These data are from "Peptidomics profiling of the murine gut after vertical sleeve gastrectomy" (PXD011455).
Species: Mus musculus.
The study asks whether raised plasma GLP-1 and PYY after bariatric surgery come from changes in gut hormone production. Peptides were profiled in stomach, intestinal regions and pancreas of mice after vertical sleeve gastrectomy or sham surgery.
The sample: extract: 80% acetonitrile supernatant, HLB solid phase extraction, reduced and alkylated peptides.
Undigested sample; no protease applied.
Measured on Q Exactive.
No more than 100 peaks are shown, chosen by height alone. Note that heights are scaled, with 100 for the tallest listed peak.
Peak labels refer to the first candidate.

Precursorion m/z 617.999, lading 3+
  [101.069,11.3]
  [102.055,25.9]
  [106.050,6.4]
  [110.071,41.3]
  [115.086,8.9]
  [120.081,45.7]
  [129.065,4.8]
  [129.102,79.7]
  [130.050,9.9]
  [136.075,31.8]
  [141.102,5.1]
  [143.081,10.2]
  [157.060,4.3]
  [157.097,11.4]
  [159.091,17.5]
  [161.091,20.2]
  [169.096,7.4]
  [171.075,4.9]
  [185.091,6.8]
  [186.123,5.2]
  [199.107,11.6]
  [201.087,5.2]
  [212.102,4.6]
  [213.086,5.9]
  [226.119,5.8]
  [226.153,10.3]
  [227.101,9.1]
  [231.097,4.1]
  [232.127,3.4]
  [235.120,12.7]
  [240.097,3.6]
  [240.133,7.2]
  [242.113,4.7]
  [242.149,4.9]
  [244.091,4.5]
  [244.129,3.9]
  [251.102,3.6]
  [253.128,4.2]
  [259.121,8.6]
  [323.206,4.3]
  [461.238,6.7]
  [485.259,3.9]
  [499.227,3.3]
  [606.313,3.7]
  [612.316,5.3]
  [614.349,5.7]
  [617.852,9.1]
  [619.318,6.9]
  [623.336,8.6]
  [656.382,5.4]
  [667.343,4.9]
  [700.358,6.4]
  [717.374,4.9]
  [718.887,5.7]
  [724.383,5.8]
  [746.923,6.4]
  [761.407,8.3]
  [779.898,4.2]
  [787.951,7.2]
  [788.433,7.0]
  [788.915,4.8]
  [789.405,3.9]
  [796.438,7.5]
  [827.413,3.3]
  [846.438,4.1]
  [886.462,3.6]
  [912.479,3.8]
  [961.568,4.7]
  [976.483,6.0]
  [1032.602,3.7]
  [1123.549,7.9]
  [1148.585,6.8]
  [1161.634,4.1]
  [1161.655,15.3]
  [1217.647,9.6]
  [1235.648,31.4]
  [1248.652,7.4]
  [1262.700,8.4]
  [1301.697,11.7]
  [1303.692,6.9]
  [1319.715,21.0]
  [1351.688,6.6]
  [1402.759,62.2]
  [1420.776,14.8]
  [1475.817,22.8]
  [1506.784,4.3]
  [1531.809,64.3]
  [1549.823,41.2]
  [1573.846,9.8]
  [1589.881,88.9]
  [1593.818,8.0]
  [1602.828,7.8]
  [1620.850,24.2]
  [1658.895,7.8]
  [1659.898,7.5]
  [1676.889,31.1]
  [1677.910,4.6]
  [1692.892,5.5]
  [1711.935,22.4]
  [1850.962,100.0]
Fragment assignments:
161.091,y2 +AA
232.127,y3 +A
827.413,y17++
961.568,b9
1032.602,b10 +A
1161.655,b11 +E
1262.700,b12 +T
1319.715,b13 +G
1420.776,b14 +T
1549.823,b15 +E
1620.850,b16 +A
846.438,b17++ +A
143.081,y2-H2O
623.336,b12-NH3++
1301.697,b13-H2O
1402.759,b14-H2O
1531.809,b15-H2O
1602.828,b16-H2O
612.316,prec-NH3+++
102.055,immonium E
110.071,immonium H
Plausible peptides:
* VVHKAVLDVAETGTEAAAA (99%)
Modified residues: none | Elemental formula: C80H134N22O28 | Matched intensity: 31% | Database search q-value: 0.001 | Observed mass: 1850.975 Da | Residues whose order the peaks leave open: H3-V9